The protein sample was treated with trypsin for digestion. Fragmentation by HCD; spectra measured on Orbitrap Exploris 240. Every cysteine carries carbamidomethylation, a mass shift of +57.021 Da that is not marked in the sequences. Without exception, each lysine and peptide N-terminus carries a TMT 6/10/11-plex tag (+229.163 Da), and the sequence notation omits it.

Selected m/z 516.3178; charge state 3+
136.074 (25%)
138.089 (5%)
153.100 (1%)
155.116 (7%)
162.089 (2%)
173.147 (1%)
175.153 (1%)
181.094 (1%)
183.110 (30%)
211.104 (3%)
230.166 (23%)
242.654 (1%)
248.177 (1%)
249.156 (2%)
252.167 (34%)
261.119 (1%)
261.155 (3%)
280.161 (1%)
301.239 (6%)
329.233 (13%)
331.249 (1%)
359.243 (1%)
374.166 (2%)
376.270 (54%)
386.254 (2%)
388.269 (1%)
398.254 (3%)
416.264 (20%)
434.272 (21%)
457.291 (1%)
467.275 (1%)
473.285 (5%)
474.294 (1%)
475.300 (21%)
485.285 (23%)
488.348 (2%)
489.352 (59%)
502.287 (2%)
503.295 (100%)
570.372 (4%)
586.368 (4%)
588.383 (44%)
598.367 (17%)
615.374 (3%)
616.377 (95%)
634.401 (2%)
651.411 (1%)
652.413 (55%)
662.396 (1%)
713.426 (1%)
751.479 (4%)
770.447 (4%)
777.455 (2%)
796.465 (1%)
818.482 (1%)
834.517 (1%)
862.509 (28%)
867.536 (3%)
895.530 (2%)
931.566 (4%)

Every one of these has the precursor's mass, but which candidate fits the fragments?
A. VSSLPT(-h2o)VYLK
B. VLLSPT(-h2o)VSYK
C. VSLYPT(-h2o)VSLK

VSSLPT(-h2o)VYLK, labeled A. In terms of matched b and y ions, the counts are 13 for A, 2 for B and 4 for C.

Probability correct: 90%
What each peak is: 136.074 -> immonium Y; 153.100 -> PT(-h2o)-CO internal; 155.116 -> T(-h2o)V-CO internal; 181.094 -> PT(-h2o) internal; 183.110 -> T(-h2o)V internal; 230.166 -> cleaved tag; 280.161 -> PT(-h2o)V internal; 301.239 -> a1; 329.233 -> b1; 359.243 -> y1-NH3; 376.270 -> y1; 388.269 -> a2; 398.254 -> b2-H2O; 416.264 -> b2; 475.300 -> a3; 485.285 -> b3-H2O; 489.352 -> y2; 503.295 -> b3; 588.383 -> a4; 598.367 -> b4-H2O; 616.377 -> b4; 634.401 -> y3-H2O; 652.413 -> y3; 713.426 -> b5; 751.479 -> y4; 796.465 -> b6; 834.517 -> y5; 867.536 -> a7; 895.530 -> b7; 931.566 -> y6